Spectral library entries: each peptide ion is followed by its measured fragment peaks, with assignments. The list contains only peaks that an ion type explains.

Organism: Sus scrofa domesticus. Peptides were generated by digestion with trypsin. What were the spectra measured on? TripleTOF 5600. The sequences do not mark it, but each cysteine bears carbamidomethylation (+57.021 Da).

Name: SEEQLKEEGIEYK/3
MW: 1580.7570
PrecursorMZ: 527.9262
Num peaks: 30
102.054 77 E immonium
129.104 131 y1-H2O
130.084 36 y1-NH3
136.076 66 Y immonium
147.113 80 y1
189.087 421 a2
217.082 404 b2
240.100 82 internal EQ-H2O
242.188 34 internal LK
258.109 98 internal EQ
310.175 310 y2
346.124 85 b3
421.208 115 y3-H2O
439.217 159 y3
456.170 34 b4-H2O
474.190 59 b4
552.299 51 y4
587.270 54 b5
609.322 373 y5
618.829 140 y10 2+
747.866 129 y12 2+
844.404 59 b7
849.400 73 y7-H2O
867.409 364 y7
995.504 122 y8
1030.482 38 b9
1108.594 119 y9
1347.682 342 y11-H2O
1365.691 999 y11
1581.771 763 precursor
Posterior probability: 99%

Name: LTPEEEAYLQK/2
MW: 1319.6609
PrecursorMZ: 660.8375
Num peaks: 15
187.143 35 a2
215.136 36 b2
241.083 35 internal EE-H2O
258.140 52 y2-NH3
259.091 35 internal EE
275.172 105 y2
553.773 999 y9 2+
622.347 35 y5
751.396 70 y6
862.422 35 y7-H2O
880.436 207 y7
1009.486 192 y8
1088.532 35 y9-H2O
1106.531 526 y9
1207.580 35 y10
Posterior probability: 99%

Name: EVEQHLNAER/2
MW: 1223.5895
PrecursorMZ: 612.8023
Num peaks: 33
102.055 28 a1
201.121 237 a2
211.106 74 b2-H2O
229.115 105 b2
240.096 35 internal EQ-H2O
258.110 49 internal EQ
340.149 70 b3-H2O
358.167 84 b3
370.196 105 y6 2+
375.197 105 y3
395.170 63 internal EQH
425.222 126 y7-H2O 2+
425.713 91 b7 2+
434.226 63 y7 2+
472.207 84 y4-NH3
498.746 209 y8 2+
548.287 84 y9 2+
595.280 168 a5
602.322 558 y5
603.800 999 precursor-H2O 2+
604.290 105 precursor-NH3 2+
623.284 70 b5
722.367 35 y6-NH3
736.362 77 b6
739.381 733 y6
832.388 42 b7-H2O
850.400 70 b7
867.438 286 y7
979.466 29 y8-NH3
996.486 412 y8
1032.488 14 b9-H2O
1033.459 14 b9-NH3
1050.486 51 b9
Posterior probability: 99%

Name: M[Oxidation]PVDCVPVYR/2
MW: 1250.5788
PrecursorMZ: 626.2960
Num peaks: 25
169.133 24 internal PV-CO
175.120 24 y1
181.096 107 b2-CH4SO
197.128 33 internal PV
217.102 29 a2
245.095 102 b2
280.164 47 b3-CH4SO
312.156 38 internal PVD
338.177 74 y2
344.164 158 b3
437.255 33 y3
459.192 61 b4
517.275 113 y4-NH3
534.304 992 y4
552.778 118 y9 2+
594.298 524 precursor-CH4SO 2+
617.297 166 precursor-H2O 2+
617.783 48 precursor-NH3 2+
619.225 24 b5
633.370 309 y5
718.288 61 b6
793.402 452 y6
908.429 999 y7
1007.497 427 y8
1104.553 318 y9
Posterior probability: 99%

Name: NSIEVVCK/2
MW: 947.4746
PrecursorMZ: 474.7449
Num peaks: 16
130.084 37 y1-NH3
174.087 162 a2
202.085 175 b2
287.171 62 a3
297.154 112 b3-H2O
307.141 300 y2
315.164 139 b3
328.186 75 internal EVV
406.212 387 y3
417.726 75 y7 2+
505.275 289 y4
616.310 212 y5-H2O
634.322 999 y5
642.350 50 b6
747.408 825 y6
834.436 150 y7
Posterior probability: 90%
Alternatives: SNIEVVCK (prob. 5%)